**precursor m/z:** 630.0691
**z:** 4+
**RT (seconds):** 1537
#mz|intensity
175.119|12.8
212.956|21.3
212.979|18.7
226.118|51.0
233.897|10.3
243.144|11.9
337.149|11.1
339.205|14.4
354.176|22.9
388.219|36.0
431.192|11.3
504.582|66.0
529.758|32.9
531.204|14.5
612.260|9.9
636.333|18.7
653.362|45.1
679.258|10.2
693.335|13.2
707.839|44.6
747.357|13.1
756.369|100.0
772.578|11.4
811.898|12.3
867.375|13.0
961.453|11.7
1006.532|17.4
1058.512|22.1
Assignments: b2-H2O (226.118) | internal-PLQ (339.205) | internal-QPQ (354.176) | y4 (388.219) | y16^3 (504.582) | y11^2 (529.758) | b12^2 (636.333) | b6 (653.362) | y15^2 (707.839) | y16-H2O^2 (747.357) | y16^2 (756.369) | y10 (961.453) | b9 (1006.532) | y11 (1058.512)
Proposed peptide: DKAPLQPQQPPATSPGSGDEKPSGK (confidence 0.90)
Formula: C107H173N31O39 | Calculated monoisotopic mass: 2516.2507 Da | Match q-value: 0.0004 | Source protein: 26S proteasome non-ATPase regulatory subunit 2 (PSMD2, P56701) | Precursor neutral mass: 2516.247 Da | Stretches of unproven order: D1-Q6, P7-Q9, P11-A12, T13-S14, G16-K21, P22-K25

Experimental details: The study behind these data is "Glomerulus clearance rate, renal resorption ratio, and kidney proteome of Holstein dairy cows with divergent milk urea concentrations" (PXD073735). The sample analysed here came from Bos taurus. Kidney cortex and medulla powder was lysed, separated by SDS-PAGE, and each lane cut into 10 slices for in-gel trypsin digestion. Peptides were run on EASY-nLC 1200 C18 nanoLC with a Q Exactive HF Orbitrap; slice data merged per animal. Sample details: strain: German Holstein; material: kidney cortex and medulla; medium: total mixed ration, 15% crude protein. Proteolysis was carried out with trypsin. Acquisition instrument: Q Exactive HF.